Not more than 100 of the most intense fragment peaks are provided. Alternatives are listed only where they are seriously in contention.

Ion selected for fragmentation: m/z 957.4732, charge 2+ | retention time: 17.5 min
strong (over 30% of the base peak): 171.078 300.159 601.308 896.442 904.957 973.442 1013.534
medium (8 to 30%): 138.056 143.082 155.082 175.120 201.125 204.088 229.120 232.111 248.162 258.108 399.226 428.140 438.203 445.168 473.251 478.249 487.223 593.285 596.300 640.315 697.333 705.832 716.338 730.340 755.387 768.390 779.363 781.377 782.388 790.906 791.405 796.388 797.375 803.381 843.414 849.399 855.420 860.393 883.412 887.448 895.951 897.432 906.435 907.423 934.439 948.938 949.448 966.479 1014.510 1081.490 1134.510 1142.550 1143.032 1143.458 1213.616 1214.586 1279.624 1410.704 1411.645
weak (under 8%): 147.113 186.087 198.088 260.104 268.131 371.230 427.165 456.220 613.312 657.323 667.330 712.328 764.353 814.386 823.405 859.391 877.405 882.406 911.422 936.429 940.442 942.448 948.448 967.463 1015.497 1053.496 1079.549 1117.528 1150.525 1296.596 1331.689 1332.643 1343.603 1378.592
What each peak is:
| m/z | ion |
|---|---|
| 147.113 | y1+ |
| 248.162 | y2+ |
| 478.249 | y4+ |
| 593.285 | y5+ |
| 730.340 | y6+ |
| 843.414 | y7+ |
| 1013.534 | y9+ |
| 1213.616 | y11+ |
| 229.120 | b2+ |
| 300.159 | b3+ |
| 399.226 | b4+ |
| 712.328 | y6-H2O+ |
| 883.412 | b8-H2O+ |
| 1053.496 | b10-H2O+ |
| 201.125 | a2+ |
| 371.230 | a4+ |
| 258.108 | int. AEG |
Candidate: VEAVNM(cam)AEGIIHDTETK
Estimated confidence: more likely than not
Also possible: -
Measured neutral mass: 1912.932 Da

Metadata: Organism(s): Homo sapiens. Sample conditions: material: kidney biopsy, formalin-fixed paraffin-embedded; clinical group: focal segmental glomerulosclerosis (children). Protease for the digest: trypsin. The measurements used Q Exactive HF as the mass spectrometer and HCD for fragmentation.